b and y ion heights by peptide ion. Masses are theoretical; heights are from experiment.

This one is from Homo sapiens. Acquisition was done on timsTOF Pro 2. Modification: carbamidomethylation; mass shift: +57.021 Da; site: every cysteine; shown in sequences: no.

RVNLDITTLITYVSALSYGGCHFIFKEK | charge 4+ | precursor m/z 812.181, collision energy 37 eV
404.250 85 y3
406.735 85 b7++
513.801 88 b9++
551.319 57 y4
598.331 78 b5
611.805 67 y10++
620.867 100 b11++
693.337 77 y11++
711.415 74 b6
736.853 61 y12++
793.395 47 y13++
811.471 17 y6
812.462 90 b7
828.914 38 y14++
872.430 65 y15++
887.509 48 b16++
913.510 51 b8
921.964 57 y16++
1003.496 82 y17++
1026.594 61 b9
1054.020 68 y18++
1110.562 85 y19++
1139.678 22 b10
1165.582 34 y9
1167.104 42 y20++
1240.726 23 b11
1472.699 52 y12

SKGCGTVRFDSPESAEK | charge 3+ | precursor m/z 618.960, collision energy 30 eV
276.155 60 y2
347.193 87 y3
554.764 80 b10++
598.280 92 b11++
711.328 61 b13++
790.362 93 b15++
820.373 100 y15++

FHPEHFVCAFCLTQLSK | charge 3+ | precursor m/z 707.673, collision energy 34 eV
285.135 87 b2
324.648 61 b5++
347.229 41 y3
398.182 56 b6++
425.229 34 y7++
447.716 55 b7++
475.287 43 y4
498.763 100 y8++
511.230 46 b4
527.732 98 b8++
563.250 81 b9++
576.335 28 y5
614.297 48 y10++
636.785 20 b10++
648.289 44 b5
663.831 44 y11++
689.419 89 y6
716.800 55 b11++
737.365 55 y12++
773.342 26 b12++
795.357 49 b6
805.895 53 y13++
823.866 52 b13++
849.450 66 y7
870.416 59 y14++
887.895 48 b14++
894.426 30 b7
918.942 60 y15++
987.953 12 b16++
996.518 40 y8
1054.456 35 b8
1067.555 20 y9
1125.493 16 b9
1227.586 50 y10
1272.562 22 b10
1326.654 31 y11
1432.593 21 b11
1646.724 13 b13

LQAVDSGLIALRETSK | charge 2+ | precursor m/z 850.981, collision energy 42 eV
242.150 75 b2
313.187 51 b3
412.255 100 b4
614.314 50 b6
620.336 35 y5
671.336 45 b7
733.420 42 y6
784.420 38 b8
804.457 51 y7
897.504 18 b9
917.541 53 y8
1087.647 7 y10
1174.679 48 y11
1289.706 45 y12
1388.774 17 y13
1459.812 16 y14
1467.817 45 b14

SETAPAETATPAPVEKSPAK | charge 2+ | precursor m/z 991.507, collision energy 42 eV
315.203 83 y3
530.330 98 y5
557.257 43 b6
686.299 100 b7
787.347 32 b8
858.384 83 b9
1023.583 54 y10
1124.631 36 y11
1296.716 32 y13

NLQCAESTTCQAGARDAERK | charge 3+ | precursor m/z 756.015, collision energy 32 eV
228.134 37 b2
516.224 53 b4
732.355 50 y13++
775.871 42 y14++
840.392 18 y15++
875.910 43 y16++
904.383 64 b8
955.926 100 y17++
1019.955 47 y18++